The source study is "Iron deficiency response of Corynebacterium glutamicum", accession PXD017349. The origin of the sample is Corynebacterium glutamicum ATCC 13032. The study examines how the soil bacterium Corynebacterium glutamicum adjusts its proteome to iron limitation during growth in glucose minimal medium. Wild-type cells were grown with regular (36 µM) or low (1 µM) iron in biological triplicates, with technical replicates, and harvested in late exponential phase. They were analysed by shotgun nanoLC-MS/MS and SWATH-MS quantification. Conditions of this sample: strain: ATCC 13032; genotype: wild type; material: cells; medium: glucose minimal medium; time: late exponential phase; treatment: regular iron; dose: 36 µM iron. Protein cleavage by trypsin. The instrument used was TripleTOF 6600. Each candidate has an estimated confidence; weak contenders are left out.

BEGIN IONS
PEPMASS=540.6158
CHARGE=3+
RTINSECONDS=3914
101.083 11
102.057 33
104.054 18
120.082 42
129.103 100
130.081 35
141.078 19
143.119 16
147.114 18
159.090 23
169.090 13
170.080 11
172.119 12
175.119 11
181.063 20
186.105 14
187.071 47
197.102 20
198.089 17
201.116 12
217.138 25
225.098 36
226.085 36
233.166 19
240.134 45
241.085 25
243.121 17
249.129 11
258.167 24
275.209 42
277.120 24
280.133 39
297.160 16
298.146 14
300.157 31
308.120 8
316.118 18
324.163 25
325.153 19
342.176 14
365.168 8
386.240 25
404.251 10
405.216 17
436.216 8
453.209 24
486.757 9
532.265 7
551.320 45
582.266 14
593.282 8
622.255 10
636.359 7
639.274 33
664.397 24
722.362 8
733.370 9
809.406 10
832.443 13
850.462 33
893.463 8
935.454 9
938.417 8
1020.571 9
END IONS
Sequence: QNVEEGLGEIFEKK
Confidence: very strong
Alternatives: nothing close
Calculated mass: 1618.8203 Da
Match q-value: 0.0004
Protein: Energy-dependent translational throttle protein EttA (ettA, Q8NMW0)
Position in protein: 87-100
Residues whose order the peaks leave open: Q1-V3, G6-L7, G8-E9
Ions assigned:
- 147.114: y1
- 275.209: y2
- 404.251: y3
- 551.320: y4
- 664.397: y5
- 850.462: y7
- 1020.571: y9
- 342.176: b3
- 129.103: y1-H2O
- 386.240: y3-H2O
- 832.443: y7-H2O
- 225.098: b2-H2O
- 226.085: b2-NH3
- 324.163: b3-H2O
- 325.153: b3-NH3
- 453.209: b4-H2O
- 639.274: b6-H2O
- 938.417: b9-H2O
- 300.157: internal EGL
- 405.216: internal FEK
- 120.082: immonium F